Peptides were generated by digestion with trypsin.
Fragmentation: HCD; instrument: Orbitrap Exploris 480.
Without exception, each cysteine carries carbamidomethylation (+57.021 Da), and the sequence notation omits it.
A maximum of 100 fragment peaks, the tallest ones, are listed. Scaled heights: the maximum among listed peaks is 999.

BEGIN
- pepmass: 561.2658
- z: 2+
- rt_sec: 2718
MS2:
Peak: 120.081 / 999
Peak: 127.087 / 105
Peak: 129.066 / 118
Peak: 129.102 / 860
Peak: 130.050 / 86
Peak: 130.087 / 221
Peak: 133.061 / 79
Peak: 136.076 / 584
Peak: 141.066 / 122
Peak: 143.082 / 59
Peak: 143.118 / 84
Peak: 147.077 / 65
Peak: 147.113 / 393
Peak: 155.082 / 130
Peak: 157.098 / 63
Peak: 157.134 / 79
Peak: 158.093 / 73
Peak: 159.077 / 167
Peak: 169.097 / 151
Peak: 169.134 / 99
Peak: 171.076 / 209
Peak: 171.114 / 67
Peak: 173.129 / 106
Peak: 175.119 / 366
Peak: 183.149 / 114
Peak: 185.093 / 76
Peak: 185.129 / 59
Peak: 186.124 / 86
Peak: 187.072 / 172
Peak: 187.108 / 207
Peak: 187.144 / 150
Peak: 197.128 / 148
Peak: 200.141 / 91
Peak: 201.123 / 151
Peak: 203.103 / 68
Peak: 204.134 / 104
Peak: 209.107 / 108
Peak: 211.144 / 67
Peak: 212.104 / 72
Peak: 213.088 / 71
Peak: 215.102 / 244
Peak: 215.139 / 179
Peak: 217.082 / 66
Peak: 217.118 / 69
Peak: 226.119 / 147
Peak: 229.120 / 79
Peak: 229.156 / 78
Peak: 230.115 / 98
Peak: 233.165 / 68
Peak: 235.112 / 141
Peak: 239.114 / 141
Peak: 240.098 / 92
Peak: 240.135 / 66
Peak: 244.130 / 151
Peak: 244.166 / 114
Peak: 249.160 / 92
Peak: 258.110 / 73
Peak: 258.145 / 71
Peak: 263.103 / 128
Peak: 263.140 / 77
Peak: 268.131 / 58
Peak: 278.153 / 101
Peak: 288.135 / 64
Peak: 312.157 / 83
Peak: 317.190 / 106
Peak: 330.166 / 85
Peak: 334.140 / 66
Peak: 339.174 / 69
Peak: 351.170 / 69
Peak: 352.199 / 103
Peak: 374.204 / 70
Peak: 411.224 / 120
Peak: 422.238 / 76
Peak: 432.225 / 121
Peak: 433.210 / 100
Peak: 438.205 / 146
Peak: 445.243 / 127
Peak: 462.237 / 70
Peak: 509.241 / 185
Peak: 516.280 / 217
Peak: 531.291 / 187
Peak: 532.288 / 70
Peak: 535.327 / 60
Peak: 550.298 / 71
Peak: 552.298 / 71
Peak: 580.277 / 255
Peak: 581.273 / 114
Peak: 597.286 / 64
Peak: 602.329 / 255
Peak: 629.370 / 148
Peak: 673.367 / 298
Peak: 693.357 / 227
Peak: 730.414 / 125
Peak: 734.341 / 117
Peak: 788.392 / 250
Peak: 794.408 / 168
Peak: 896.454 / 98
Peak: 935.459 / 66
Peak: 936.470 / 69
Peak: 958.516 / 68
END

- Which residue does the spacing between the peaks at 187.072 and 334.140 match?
  The difference is 147.068, which corresponds to phenylalanine (F), residue mass 147.068.

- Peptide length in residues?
  11 residues.

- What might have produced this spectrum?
  ADFDAAVDAAR, 0.99

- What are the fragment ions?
    120.081 immonium F
  158.093 y1-NH3
  159.077 a2
  175.119 y1
  187.072 b2
  258.110 int. DAA
  317.190 y3
  334.140 b3
  432.225 y4
  531.291 y5
  602.329 y6
  673.367 y7
  788.392 y8
  935.459 y9
  936.470 y9 M+1

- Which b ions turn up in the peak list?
  b2 and b3.

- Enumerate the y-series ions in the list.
  y1, y3, y4, y5, y6, y7, y8 and y9.

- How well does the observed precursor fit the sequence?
  Calculated m/z 561.2647 implies an error of +1.9 ppm.

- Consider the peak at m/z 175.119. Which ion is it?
  m/z 175.119 represents y1, namely the last residue (R), charge 1+.